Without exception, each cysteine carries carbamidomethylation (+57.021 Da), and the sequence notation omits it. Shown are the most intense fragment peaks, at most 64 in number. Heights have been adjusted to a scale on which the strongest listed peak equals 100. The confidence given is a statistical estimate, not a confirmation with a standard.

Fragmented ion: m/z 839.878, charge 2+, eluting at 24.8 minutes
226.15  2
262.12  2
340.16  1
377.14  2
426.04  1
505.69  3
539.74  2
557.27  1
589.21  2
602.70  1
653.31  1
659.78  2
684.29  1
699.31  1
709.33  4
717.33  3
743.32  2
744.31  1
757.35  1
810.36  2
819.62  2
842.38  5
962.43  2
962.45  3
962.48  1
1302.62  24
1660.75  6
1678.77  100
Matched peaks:
962.45,y7+
1302.62,y10+
709.33,y11++
262.12,b2+
377.14,b3+
717.33,b6+
757.35,y12-H2O++
699.31,b6-H2O+
744.31,b12-NH3++
1678.77,precursor+
Best match: FNDPKDPNHFYER
Probability: 90%
Modifications: none
Chemical formula: C76H103N21O23
Explained intensity: 79%

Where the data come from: Species of origin: Flavobacterium johnsoniae. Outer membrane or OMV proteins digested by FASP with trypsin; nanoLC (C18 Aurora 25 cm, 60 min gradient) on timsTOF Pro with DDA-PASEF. Sample conditions: medium: CYE medium. Digestion: trypsin. The experiment used timsTOF Pro as its mass spectrometer.